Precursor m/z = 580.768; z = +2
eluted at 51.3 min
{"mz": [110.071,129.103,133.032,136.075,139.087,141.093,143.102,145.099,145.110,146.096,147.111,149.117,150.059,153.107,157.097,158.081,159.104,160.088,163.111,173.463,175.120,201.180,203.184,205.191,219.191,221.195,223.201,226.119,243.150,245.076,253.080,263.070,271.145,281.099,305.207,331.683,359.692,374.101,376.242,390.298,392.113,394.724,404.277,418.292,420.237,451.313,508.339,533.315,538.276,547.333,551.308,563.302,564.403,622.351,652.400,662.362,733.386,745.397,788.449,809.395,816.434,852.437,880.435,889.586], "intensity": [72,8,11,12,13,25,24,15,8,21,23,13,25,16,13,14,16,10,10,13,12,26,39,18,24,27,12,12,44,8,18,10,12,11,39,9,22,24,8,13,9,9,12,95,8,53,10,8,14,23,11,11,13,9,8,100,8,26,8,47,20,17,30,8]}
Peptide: (itraq8)-IEDM(ox)AMM [50%]; else (itraq8)-LEDM(ox)AMM [50%]
Measured neutral mass: 1159.521 Da
Peak identities for the leading candidate:
- b(3), 662.362
- b(1), 418.292
- b(4), 809.395
- b(5), 880.435
- b(4)-CH4SO, 745.397
- y(1), 150.059
- b(2), 547.333
- b(5)-CH4SO, 816.434
- a(5), 852.437
- a(1), 390.298
- y(2), 281.099

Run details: Taxonomy: Sus scrofa domesticus. Sample details: run type: fraction series; strain: Duroc x Landrace x Large White crossbred; material: longissimus dorsi skeletal muscle; multiplexed diets: control (1.31% lysine), lysine deficiency (0.83% lysine), lysine rescue, pooled reference; fraction: 8. Cleaved with trypsin. Fragment spectra were generated by HCD and measured on Orbitrap Fusion.